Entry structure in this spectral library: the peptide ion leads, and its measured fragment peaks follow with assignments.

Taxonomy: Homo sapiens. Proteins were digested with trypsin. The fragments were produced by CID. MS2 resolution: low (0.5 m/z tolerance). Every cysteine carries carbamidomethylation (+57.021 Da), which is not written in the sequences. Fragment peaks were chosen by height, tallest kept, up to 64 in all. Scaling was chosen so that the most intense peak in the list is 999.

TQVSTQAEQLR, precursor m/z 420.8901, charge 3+
175.15 / 115 = y1
201.18 / 125
230.28 / 86 = b2
273.41 / 154 = y4^2+
282.31 / 97
288.36 / 170 = y2
300.43 / 83
301.40 / 69
305.21 / 85
308.97 / 566 = y5^2+
314.40 / 885 = b6-H2O^2+
321.29 / 67
323.44 / 649 = b6^2+
329.35 / 131 = b3
334.48 / 206
341.24 / 116
358.94 / 671 = b7^2+
360.05 / 73
363.56 / 90
364.37 / 67
373.05 / 139 = y6^2+
375.37 / 93
376.40 / 85
377.37 / 87
385.54 / 343
391.55 / 78
392.46 / 68
394.73 / 132
397.68 / 68
398.42 / 295 = y3-H2O or b4-H2O
399.45 / 162
400.69 / 314
401.65 / 347
402.38 / 743
403.36 / 588
404.30 / 180
405.53 / 144
406.45 / 79
408.22 / 90
409.37 / 486
410.72 / 999
411.54 / 449
412.50 / 268
429.36 / 131
487.48 / 77 = b9^2+
499.37 / 108
516.41 / 217 = y9^2+
517.32 / 115
534.35 / 110
542.42 / 141
543.96 / 146 = b10^2+
545.36 / 623 = y4
546.38 / 204 = y4 iso1
598.47 / 73 = y5-H2O
616.48 / 951 = y5
617.48 / 291 = y5 iso1
640.58 / 71
641.54 / 313
642.53 / 70
645.40 / 407 = b6
646.45 / 126 = b6 iso1
680.51 / 172
681.47 / 86
716.53 / 100 = b7
Conf.: 99%